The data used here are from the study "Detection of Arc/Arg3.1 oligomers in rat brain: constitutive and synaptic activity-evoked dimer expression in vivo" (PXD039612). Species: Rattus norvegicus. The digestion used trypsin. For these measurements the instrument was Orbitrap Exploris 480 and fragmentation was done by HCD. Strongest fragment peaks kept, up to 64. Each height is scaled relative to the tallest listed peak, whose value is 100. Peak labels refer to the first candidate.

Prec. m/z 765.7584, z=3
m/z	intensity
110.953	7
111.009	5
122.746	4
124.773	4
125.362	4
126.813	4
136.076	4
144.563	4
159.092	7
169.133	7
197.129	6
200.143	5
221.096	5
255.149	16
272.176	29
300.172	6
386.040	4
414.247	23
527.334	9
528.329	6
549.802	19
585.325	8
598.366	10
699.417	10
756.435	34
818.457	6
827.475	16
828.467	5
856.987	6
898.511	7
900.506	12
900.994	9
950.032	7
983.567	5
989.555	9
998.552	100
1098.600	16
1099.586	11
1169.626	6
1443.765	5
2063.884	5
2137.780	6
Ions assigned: {"imm Y": 136.076, "imm W": 159.092, "int PV-CO": 169.133, "int PV": 197.129, "a2": 272.176, "b2": 300.172, "y4": 414.247, "y5": 527.334, "y6": 598.366, "y7": 699.417, "y8": 756.435, "y9": 827.475, "y17++": 856.987, "y10": 898.511, "y18++": 900.506, "y19++": 950.032, "y20-H2O++": 989.555, "y20++": 998.552, "y15": 1443.765}
Plausible peptides:
  WLPVSLRPVYADAAGTALPAAR (prob. 99%)
Formula: C106H167N29O28
Monoisotopic mass: 2294.2535 Da
Mass error: -0.1 ppm
Backbone bonds with an ion: 12 of 21
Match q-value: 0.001
Observed mass: 2294.253 Da